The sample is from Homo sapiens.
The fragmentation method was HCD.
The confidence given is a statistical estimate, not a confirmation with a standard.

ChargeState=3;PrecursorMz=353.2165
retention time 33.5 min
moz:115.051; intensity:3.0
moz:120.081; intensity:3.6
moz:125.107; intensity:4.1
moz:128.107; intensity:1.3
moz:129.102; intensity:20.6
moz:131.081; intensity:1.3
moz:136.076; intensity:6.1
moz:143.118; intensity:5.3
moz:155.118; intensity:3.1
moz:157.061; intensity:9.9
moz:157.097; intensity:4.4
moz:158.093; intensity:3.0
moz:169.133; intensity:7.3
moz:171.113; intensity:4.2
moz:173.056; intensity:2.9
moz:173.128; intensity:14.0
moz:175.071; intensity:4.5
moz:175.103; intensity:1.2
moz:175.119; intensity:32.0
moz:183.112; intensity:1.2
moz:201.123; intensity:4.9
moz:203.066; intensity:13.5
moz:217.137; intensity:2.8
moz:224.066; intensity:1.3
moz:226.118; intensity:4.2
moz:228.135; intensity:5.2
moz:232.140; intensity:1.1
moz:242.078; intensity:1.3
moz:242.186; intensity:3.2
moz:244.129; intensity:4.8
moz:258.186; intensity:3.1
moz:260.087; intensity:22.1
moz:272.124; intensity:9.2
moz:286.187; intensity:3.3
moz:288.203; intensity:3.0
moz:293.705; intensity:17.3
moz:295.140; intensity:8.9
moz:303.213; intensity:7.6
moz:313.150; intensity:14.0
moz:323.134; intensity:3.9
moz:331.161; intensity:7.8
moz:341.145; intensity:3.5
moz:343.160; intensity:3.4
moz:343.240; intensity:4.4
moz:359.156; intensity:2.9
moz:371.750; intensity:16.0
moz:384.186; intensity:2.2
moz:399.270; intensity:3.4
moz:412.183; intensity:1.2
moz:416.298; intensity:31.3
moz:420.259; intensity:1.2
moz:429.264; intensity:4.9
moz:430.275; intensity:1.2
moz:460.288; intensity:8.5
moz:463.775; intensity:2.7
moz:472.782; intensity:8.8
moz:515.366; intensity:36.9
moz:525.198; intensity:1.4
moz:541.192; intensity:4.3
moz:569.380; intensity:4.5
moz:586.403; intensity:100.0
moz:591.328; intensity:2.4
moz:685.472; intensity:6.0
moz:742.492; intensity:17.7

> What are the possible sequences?
LSDGVAVLKVG
Confidence: strong

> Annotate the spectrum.
416.298 [y4] | 515.366 [y5] | 258.186 [y5^2] | 586.403 [y6] | 293.705 [y6^2] | 685.472 [y7] | 343.240 [y7^2] | 742.492 [y8] | 371.750 [y8^2] | 429.264 [y9^2] | 472.782 [y10^2] | 201.123 [b2] | 399.270 [y4-NH3] | 569.380 [y6-NH3] | 420.259 [y9-H2O^2] | 463.775 [y10-H2O^2] | 183.112 [b2-H2O] | 173.128 [a2]

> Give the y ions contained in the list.
y4, y5, y6, y7, y8, y9 and y10.

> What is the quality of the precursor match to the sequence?
Theoretical m/z = 353.2132, thus error = +9.2 ppm.

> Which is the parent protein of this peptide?
60 kDa heat shock protein, mitochondrial (HSPD1, P10809), residues 397 to 407.